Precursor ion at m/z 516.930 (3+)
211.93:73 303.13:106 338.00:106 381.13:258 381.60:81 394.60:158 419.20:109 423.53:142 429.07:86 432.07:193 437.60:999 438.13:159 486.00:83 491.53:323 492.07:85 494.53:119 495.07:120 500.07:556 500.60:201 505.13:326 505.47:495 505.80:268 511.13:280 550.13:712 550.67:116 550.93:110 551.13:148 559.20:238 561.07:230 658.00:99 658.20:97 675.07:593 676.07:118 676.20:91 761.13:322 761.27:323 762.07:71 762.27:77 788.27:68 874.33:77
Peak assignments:
y2+	303.13
y3+	432.07
y4+	561.07
y5+	675.07
y5++	338.00
y6+	788.27
y6++	394.60
y8++	500.07
b1+	419.20
b2+	550.13
b4+	761.27
b5+	874.33
b5++	437.60
b6++	495.07
b7++	559.20
precursor-H2O+++	511.13
y5+ isotope	676.07
Matches:
1. [TMTpro]-NMPNLNEEQR, 99%
Mods: a TMTpro tag on the N-terminus; Chemical formula: C57[13C]7H106N18[15N]2O22S; Explained intensity: 57%; Bonds covered: 7 of 9; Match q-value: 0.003; Source protein: Immunoglobulin G-binding protein A (spa, P38507); Specificity: one end was not made by the enzyme; Stretches of unproven order: P3-N4, Q9-R10

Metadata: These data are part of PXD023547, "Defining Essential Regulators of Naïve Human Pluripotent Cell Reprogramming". Sample species: Homo sapiens. The study identifies regulators of human primed-to-naïve pluripotent stem cell reprogramming using a genome-wide CRISPR screen. The mass spectrometry part uses qPLEX-RIME to compare chromatin-bound interactors of the PRC1.3 subunit PCGF3 in primed cells, primed cells after 48 hours in 5i/L/A reprogramming medium, naïve cells and primed cells lacking PCGF3/5, multiplexed with TMT 16-plex. Sample conditions: material: pluripotent stem cell chromatin; extract: anti-PCGF3+5 chromatin immunoprecipitation (RIME). Digest: trypsin. Precursors were fragmented using CID; instrument: Orbitrap Fusion Lumos. Fragment tolerance: 0.5 m/z.